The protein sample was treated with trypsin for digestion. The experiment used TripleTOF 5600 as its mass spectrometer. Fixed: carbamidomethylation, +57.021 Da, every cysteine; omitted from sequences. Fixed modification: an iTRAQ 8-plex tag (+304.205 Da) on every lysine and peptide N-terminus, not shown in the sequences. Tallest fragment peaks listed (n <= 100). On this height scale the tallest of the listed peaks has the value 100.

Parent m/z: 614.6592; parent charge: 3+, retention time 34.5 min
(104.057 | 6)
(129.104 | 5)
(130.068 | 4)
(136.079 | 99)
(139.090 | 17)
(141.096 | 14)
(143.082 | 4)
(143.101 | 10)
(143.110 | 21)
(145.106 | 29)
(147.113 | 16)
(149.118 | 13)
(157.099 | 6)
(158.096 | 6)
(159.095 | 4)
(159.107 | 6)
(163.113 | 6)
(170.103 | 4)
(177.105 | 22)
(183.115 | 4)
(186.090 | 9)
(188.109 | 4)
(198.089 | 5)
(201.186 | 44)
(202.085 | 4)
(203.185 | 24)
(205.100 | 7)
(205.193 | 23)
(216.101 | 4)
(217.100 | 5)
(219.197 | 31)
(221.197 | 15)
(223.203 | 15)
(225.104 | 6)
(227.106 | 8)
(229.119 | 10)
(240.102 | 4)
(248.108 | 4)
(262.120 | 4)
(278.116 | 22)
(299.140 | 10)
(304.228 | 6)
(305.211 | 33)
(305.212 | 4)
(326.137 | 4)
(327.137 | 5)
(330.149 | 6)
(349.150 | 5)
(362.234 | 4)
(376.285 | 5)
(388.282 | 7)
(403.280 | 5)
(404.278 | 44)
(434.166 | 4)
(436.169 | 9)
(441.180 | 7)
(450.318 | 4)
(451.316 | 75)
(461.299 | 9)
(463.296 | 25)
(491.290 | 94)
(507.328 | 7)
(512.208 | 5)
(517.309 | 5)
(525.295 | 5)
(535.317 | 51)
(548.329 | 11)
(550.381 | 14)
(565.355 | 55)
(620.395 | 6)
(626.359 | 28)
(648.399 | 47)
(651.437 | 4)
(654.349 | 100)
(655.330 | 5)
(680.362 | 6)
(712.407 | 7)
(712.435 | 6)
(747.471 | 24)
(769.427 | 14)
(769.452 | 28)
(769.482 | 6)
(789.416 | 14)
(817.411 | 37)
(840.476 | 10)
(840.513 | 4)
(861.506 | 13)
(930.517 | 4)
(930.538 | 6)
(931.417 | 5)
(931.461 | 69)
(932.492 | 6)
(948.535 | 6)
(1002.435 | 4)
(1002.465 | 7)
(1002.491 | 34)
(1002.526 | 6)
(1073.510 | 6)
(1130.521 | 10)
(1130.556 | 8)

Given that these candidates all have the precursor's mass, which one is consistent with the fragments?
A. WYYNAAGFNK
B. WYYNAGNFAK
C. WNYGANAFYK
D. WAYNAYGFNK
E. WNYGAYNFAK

A

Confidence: very strong
Fragment annotation: 654.349 (b2); 136.079 (immonium Y); 491.290 (b1); 451.316 (y1); 931.461 (b4); 565.355 (y2); 817.411 (b3); 1002.491 (b5); 305.211 (cleaved tag); 626.359 (a2); 769.452 (y4); 463.296 (a1); 789.416 (a3); 548.329 (y2-NH3); 840.476 (y5); 1130.556 (b7); 712.435 (y3); 349.150 (internal-YNA); 143.082 (internal-AA); 262.120 (internal-FN)